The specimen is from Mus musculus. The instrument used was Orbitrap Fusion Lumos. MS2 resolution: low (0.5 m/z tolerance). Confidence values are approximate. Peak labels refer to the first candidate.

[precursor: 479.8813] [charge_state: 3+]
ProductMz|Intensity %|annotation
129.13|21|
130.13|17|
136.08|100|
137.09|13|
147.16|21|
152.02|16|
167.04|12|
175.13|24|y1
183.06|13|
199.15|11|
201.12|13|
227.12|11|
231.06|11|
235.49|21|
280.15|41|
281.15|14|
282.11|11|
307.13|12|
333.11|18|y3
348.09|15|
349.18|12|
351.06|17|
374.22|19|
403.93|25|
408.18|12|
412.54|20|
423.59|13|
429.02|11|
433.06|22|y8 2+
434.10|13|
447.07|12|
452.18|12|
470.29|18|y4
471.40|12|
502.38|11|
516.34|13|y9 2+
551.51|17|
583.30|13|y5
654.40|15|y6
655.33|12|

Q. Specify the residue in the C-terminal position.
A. Arginine, i.e. R.

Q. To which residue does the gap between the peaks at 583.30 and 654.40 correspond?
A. The gap comes to 71.10. The residue that fits is alanine (A), residue mass 71.04.

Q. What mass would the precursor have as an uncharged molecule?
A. A neutral mass of 1436.622 Da follows from (m/z − 1.00728) × 3.

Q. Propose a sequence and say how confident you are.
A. APS[+79.9663]AS[+79.9663]PLAIHASR 99%